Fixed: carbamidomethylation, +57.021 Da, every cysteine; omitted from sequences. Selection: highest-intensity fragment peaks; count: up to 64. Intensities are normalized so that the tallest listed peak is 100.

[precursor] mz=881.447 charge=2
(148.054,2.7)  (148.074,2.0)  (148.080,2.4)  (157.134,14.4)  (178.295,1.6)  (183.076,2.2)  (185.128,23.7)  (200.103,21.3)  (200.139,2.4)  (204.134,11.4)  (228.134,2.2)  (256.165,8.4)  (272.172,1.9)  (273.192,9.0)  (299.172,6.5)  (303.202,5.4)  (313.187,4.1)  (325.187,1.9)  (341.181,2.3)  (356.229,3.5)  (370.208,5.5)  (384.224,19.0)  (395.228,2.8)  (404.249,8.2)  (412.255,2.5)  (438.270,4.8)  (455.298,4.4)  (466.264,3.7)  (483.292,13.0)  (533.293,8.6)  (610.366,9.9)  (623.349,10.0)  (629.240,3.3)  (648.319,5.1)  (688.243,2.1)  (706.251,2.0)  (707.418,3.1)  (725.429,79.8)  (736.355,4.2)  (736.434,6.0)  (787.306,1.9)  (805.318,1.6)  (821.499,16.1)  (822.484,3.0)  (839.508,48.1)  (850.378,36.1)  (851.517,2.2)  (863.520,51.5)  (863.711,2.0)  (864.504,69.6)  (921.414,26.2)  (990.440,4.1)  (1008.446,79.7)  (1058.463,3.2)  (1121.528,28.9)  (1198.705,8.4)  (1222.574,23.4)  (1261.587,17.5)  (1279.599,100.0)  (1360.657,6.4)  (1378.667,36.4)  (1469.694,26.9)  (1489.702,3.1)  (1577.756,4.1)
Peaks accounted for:
m/z 157.13: a2
m/z 185.13: b2
m/z 200.10: int AQ
m/z 200.14: int QV-CO
m/z 204.13: y2
m/z 228.13: int QV
m/z 256.17: b3
m/z 299.17: int AQV
m/z 303.20: y3
m/z 313.19: int IAQ
m/z 356.23: a4
m/z 384.22: b4
m/z 404.25: y4
m/z 412.26: int IAQV
m/z 455.30: a5
m/z 466.26: b5-NH3
m/z 483.29: b5
m/z 533.29: y5
m/z 623.35: b7-H2O
m/z 648.32: y6
m/z 736.43: b8-H2O
m/z 850.38: y8
m/z 921.41: y9
m/z 990.44: y10-H2O
m/z 1008.45: y10
m/z 1121.53: y11
m/z 1222.57: y12
m/z 1261.59: y13-H2O
m/z 1279.60: y13
m/z 1360.66: y14-H2O
m/z 1378.67: y14
m/z 1489.70: y15-NH3
m/z 1577.76: y16
Best match: AIAQVGTISAN[+0.9840]SDETVGK
Reliability: fairly high, 95%
Modifications: deamidation on N11 | Monoisotopic mass: 1760.8792 Da | Share of listed intensity explained: 59% | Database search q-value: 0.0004 | Neutral mass: 1760.879 Da

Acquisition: Digestion was done with trypsin. Source instrument: Orbitrap Fusion Lumos. Processing: isotope clusters collapsed and converted to charge 1; other peaks left as measured.